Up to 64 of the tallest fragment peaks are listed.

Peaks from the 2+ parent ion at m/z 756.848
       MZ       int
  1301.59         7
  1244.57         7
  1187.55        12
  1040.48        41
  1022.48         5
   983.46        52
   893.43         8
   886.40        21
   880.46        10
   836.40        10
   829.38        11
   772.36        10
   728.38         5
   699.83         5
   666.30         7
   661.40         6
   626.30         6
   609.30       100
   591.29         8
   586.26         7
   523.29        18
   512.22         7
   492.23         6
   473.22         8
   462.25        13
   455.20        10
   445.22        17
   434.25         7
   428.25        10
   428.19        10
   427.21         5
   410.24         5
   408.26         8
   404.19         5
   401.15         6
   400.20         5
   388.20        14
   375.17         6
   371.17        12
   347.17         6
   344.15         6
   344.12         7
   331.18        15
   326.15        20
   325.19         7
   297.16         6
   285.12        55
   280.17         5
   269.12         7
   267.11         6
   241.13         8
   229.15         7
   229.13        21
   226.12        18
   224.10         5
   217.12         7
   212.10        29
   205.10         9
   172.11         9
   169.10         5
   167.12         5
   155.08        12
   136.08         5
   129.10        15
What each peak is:
| m/z | ion |
|---|---|
| 609.30 | y6 |
| 285.12 | y2 |
| 983.46 | y10 |
| 1040.48 | y11 |
| 212.10 | b3 |
| 886.40 | y9 |
| 326.15 | b5 |
| 445.22 | a6 |
| 462.25 | internal PGGIH |
| 1187.55 | y12 |
| 155.08 | internal GP |
| 829.38 | y8 |
| 772.36 | y7 |
| 455.20 | b6-H2O |
| 205.10 | internal GF |
| 473.22 | b6 |
| 241.13 | a4 |
| 591.29 | y6-H2O |
| 269.12 | b4 |
| 1244.57 | y13 |
| 512.22 | b7-H2O |
| 666.30 | b9-H2O |
| 325.19 | internal PGGI |
| 1301.59 | y14 |
| 492.23 | y10^2+ |
| 267.11 | y2-H2O |
| 375.17 | internal PGGY |
| 699.83 | y15^2+ |
| 1022.48 | y11-H2O |
| 136.08 | Y immonium |
Assignment: GGPGGFGPGGYPGGIHE
Probability correct: 99%
Molecular formula: C68H93N19O21; Bond coverage: 11 of 16; From protein: Keratin, type II cytoskeletal 2 epidermal (KRT2, P35908); Order not shown by the fragments: P12-I15, H16-E17

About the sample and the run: The sample was obtained from Caenorhabditis elegans. Digestion protease: chymotrypsin.